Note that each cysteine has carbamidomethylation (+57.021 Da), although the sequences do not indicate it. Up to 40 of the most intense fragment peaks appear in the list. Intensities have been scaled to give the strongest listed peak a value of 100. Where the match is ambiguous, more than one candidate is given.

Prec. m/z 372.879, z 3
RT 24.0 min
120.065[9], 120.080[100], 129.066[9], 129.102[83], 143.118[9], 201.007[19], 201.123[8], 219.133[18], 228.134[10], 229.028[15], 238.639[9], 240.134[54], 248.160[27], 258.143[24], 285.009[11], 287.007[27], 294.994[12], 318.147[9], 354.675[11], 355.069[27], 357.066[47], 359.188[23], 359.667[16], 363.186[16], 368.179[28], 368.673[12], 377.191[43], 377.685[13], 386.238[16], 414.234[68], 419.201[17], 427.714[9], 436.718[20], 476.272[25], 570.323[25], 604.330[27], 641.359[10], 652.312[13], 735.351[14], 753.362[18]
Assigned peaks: 120.065 y(1), 248.160 y(2), 476.272 y(4), 238.639 y(4)^2+, 604.330 y(6), 258.143 b(2), 414.234 b(4), 570.323 b(6), 641.359 b(7), 359.188 y(3)-18, 240.134 b(2)-18, 386.238 a(4), 228.134 internal-VGA
Ranked matches:
* KEGVVGAVEKT (99%)
Molecular formula: C48H85N13O17
Theoretical neutral mass: 1115.6186 Da
Bond coverage: 7 of 10
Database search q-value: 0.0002
Protein match: Gamma-synuclein (SNCG, O76070)
Residues: 12-22
Order not fixed by the main ion series: K1-E2, G3-V4, V8-E9

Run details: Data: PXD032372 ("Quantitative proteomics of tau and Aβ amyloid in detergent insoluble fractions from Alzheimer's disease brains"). Source organism: Homo sapiens. Recorded for this sample: material: frontal cortex; clinical group: Alzheimer's disease. Protein digestion was performed with Lys-N. Instrument = Orbitrap Eclipse; fragmentation = HCD.